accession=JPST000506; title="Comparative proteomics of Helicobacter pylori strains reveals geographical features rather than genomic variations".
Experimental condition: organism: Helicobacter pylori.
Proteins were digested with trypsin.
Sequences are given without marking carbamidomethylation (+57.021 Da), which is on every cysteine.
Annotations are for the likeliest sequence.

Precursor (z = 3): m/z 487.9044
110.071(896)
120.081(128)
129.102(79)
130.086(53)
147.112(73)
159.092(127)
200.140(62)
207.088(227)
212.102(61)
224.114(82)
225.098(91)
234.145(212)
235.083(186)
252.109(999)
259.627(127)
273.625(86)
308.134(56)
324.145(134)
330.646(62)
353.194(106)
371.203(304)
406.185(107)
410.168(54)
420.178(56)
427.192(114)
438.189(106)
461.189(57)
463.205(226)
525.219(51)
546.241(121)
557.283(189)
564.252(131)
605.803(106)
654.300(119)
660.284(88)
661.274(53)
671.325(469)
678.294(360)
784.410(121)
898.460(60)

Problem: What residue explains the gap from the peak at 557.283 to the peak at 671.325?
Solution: The residue mass of asparagine (N) is 114.043, which matches the gap of 114.042.

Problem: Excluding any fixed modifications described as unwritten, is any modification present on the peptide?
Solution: No, there is none to report.

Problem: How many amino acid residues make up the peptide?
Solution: 13 residues.

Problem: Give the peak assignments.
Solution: 147.11 = y1+ +K | 234.15 = y2+ +S | 371.20 = y3+ +H | 557.28 = y4+ +W | 671.33 = y5+ +N | 784.41 = y6+ +I | 898.46 = y7+ +N | 605.80 = y11++ | 252.11 = b2+ +HN | 406.19 = b4+ +PG | 463.21 = b5+ +G | 564.25 = b6+ +T | 678.29 = b7+ +N | 129.10 = y1-H2O+ | 130.09 = y1-NH3+ | 353.19 = y3-H2O+ | 654.30 = y5-NH3+ | 235.08 = b2-NH3+ | 546.24 = b6-H2O+ | 273.63 = b6-H2O++ | 660.28 = b7-H2O+ | 661.27 = b7-NH3+ | 330.65 = b7-H2O++ | 224.11 = a2+ | 207.09 = int. HS-H2O | 212.10 = int. NP | 225.10 = int. HS | 324.15 = int. WH | 427.19 = int. PGGTN | 438.19 = int. NWH | 525.22 = int. NWHS | 110.07 = immonium H | 159.09 = immonium W

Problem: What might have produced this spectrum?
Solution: {"HNPGGTNINWHSK": "secure"}